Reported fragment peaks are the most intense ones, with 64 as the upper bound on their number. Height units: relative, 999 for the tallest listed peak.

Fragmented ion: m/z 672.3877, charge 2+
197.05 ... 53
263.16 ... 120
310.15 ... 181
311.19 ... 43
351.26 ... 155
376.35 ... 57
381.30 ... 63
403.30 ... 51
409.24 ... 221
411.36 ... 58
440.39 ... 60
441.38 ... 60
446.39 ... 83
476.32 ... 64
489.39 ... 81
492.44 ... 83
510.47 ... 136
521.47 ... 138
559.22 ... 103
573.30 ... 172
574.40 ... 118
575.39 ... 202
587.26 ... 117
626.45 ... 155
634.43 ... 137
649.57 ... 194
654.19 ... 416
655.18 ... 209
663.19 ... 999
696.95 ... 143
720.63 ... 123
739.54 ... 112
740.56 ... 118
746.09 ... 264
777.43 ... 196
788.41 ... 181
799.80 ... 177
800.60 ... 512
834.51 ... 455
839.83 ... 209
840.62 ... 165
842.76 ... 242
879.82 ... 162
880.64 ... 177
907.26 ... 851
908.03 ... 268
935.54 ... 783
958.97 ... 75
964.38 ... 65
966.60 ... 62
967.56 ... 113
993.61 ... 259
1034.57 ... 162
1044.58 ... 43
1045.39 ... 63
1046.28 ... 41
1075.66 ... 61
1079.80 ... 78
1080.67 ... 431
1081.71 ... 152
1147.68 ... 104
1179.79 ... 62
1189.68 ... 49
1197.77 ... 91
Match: [Delta:H(2)C(2)]-VALVTGGAQGIGFK (favoured)
Neutral mass: 1342.761 Da
Marked peaks: 351.26 = y3, 521.47 = y5, 777.43 = y8, 834.51 = y9, 935.54 = y10, 1034.57 = y11, 1147.68 = y12, 197.05 = b2, 310.15 = b3, 409.24 = b4, 510.47 = b5, 880.64 = b10, 993.61 = b11, 1197.77 = b13, 446.39 = y4-H2O, 492.44 = b5-H2O, 1179.79 = b13-H2O, 381.30 = a4, 663.19 = parent-H2O 2+

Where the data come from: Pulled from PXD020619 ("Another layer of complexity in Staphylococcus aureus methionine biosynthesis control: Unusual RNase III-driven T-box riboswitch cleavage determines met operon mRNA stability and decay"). The sample originates from Staphylococcus aureus subsp. aureus str. Newman. The sample: strain: Newman; material: cells; medium: chemically defined medium without methionine; treatment: methionine addition after methionine deprivation; dose: 10 mM methionine. Protein digestion was performed with trypsin. MS2 resolution: low (0.5 m/z tolerance).